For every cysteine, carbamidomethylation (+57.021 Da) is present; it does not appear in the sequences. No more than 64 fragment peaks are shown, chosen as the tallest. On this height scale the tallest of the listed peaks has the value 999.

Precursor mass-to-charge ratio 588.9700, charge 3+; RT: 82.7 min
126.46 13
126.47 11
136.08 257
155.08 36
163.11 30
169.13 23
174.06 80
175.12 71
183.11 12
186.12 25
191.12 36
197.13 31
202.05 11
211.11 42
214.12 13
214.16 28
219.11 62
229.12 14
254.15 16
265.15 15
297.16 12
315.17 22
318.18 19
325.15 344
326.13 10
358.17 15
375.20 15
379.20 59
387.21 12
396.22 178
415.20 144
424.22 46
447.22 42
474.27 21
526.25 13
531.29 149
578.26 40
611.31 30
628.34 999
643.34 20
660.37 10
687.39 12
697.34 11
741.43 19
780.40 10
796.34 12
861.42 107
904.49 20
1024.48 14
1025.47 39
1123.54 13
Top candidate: FAVEPVW(+31.99)YLPGVAER - 90%
Molecular formula: C84H121N19O23
Error: -0.1 ppm
Matched intensity: 68%
Backbone bonds with an ion: 12 of 14
Protein's organism: Sordaria macrospora
Measured neutral mass: 1763.888 Da
Order not shown by the fragments: F1-A2, A13-E14
Peak identities: 628.34 y6; 136.08 imm. Y; 531.29 y5; 415.20 PVW(+31.99) internal; 861.42 b7; 175.12 y1; 219.11 b2; 211.11 VE-H2O internal; 447.22 b4; 578.26 PVW(+31.99)Y internal; 191.12 a2; 155.08 PG internal; 197.13 PV internal; 611.31 y10++; 169.13 PV-CO internal; 474.27 y4; 904.49 y8; 643.34 b6; 318.18 b3; 254.15 PGV internal; 358.17 y3-NH3; 375.20 y3; 1024.48 b8; 229.12 VE internal

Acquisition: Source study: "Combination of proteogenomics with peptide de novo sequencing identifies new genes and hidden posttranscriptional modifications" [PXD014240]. Taxon: Sordaria macrospora. The sample: strain: R19027 (wild type); genotype: wild type; genome: PRJNA391581; material: mycelium; time: 7 days; medium: BMM liquid medium; method: trypsin digestion, pH 8. Proteins were proteolysed with trypsin.